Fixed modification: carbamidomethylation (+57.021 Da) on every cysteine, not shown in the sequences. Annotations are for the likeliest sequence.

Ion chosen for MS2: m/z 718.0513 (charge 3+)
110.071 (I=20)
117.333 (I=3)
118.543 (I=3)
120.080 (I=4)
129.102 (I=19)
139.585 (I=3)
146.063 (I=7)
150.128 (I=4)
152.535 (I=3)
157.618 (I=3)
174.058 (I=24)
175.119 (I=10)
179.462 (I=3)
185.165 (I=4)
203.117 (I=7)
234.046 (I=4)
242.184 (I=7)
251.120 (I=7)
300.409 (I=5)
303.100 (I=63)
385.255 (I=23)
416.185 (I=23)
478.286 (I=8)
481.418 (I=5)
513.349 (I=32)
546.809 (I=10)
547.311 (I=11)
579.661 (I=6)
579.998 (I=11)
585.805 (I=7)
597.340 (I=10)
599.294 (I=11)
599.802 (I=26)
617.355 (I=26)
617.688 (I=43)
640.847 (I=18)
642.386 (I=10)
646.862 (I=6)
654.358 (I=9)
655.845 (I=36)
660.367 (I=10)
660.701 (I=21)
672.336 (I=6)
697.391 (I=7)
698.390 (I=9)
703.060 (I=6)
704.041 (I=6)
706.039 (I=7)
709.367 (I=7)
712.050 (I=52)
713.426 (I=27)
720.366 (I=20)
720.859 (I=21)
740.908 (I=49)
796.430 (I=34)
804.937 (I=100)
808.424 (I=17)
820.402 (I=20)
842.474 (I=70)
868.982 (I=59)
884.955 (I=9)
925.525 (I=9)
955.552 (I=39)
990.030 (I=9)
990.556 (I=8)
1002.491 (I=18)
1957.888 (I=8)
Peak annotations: y(1) +R 175.119 | y(3) +PL 385.255 | y(4) +K 513.349 | y(5) +E 642.386 | y(6) +A 713.426 | y(7) +E 842.474 | y(8) +L 955.552 | y(8)++ 478.286 | y(9)++ +H 546.809 | y(10)++ +T 597.340 | y(11)++ +S 640.847 | y(12)++ +L 697.391 | y(13)++ +S 740.908 | y(14)++ +Q 804.937 | y(15)++ +K 868.982 | y(15)+++ 579.661 | y(16)++ +L 925.525 | y(16)+++ 617.355 | y(17)+++ +E 660.367 | b(1) +(+42.01)-M 174.058 | b(2) +E 303.100 | b(3) +L 416.185 | b(5) +KQ 672.336 | b(10)++ 599.294 | b(11)++ +L 655.845 | b(12)++ +E 720.366 | b(14)++ +AE 820.402 | y(14)-NH3++ 796.430 | a(1) 146.063 | precursor-H2O+++ 712.050 | internal-LK 242.184 | imm(H) 110.071 | y(9)++ iso1 547.311 | y(15)+++ iso1 579.998 | y(16)+++ iso1 617.688 | y(17)+++ iso1 660.701
Best match: (+42.01)-MELKQSLSTHLEAEKPLR
Confidence in the match: high
Precursor mass error: -1.7 ppm | Intensity explained: 79% | Bonds covered: 16 of 17 | Protein match: bMERB domain-containing protein 1 (BMERB1, Q96MC5) | Protein positions: 1-18

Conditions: The sample was taken from Homo sapiens. The protease here was trypsin. Fragmentation | HCD.